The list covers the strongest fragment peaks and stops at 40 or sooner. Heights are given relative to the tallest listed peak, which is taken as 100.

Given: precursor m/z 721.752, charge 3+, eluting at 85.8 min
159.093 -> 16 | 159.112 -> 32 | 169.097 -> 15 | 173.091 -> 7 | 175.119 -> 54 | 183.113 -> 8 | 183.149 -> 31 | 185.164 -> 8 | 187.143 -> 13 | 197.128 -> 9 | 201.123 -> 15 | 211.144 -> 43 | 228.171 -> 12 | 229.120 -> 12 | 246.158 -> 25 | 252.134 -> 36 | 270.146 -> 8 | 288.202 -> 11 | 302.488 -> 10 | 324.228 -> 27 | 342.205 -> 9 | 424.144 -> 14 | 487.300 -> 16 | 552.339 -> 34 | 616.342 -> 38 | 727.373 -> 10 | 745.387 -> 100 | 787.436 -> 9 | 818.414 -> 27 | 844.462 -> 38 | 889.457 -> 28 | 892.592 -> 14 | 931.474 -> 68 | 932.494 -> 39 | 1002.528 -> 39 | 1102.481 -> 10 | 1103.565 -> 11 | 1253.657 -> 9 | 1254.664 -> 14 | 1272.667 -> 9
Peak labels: 175.119 y1+ +R; 246.158 y2+ +A; 487.300 y4+ +QI; 616.342 y5+ +E; 745.387 y6+ +E; 844.462 y7+ +V; 931.474 y8+ +S; 1002.528 y9+ +A; 1103.565 y10+ +T; 228.171 b2+ +VK; 892.592 b8+; 727.373 y6-H2O+; 1253.657 y12-H2O+; 211.144 b2-NH3+; 324.228 b6-NH3++; 169.097 int PA; 173.091 int AT; 201.123 int LD-CO; 229.120 int LD; 252.134 int PAT-H2O; 270.146 int PAT; 342.205 int ILD; 552.339 int PLILD; 1254.664 y12-H2O+ iso1
Interpretation: VKPLILDLPATASVEEQIAR, probability 0.99
Elemental formula: C97H167N25O30
Calculated mass: 2162.2311 Da
Matched intensity: 71%
Bonds covered: 11 of 19
Neutral mass: 2162.234 Da
Order taken from the database: V1-K2, P3-L8, P9-A10, Q17-I18

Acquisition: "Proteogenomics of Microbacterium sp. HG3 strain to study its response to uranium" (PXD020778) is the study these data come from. The material is from Microbacterium sp. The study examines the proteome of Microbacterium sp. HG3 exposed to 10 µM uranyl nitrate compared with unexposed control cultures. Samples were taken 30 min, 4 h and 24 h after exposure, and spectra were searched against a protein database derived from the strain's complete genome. Conditions of this sample: strain: HG3. Protein digestion was performed with trypsin. Acquisition instrument: Q Exactive HF.